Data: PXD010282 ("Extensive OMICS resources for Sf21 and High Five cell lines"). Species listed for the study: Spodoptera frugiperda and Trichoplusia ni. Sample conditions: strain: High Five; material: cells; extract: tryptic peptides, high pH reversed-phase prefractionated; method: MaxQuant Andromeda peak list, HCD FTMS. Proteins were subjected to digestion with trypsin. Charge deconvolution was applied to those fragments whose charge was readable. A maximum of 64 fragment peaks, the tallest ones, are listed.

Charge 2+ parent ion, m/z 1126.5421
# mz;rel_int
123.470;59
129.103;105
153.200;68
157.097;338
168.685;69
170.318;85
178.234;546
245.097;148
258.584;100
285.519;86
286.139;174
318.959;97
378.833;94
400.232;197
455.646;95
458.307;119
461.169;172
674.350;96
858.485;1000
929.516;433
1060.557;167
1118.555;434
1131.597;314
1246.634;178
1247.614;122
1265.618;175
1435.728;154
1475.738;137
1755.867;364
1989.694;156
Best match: GVEFPM(ox)TDLDAMAPIFTPQR (high)
Calculated mass: 2251.0653 Da | Error: +1.9 ppm | Intensity explained: 57% | Bonds covered: 8 of 19 | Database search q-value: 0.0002 | Measured neutral mass: 2251.070 Da | Order taken from the database: G1-V2, F4-L9, P14-T17, P18-R20
Explained peaks: 858.485 -> y7, 929.516 -> y8, 1755.867 -> y16-CH4SO, 157.097 -> b2, 1131.597 -> y10, 400.232 -> y3, 1246.634 -> y11, 286.139 -> b3, 461.169 -> int. PM(ox)TD, 1060.557 -> y9, 245.097 -> int. PM(ox), 129.103 -> a2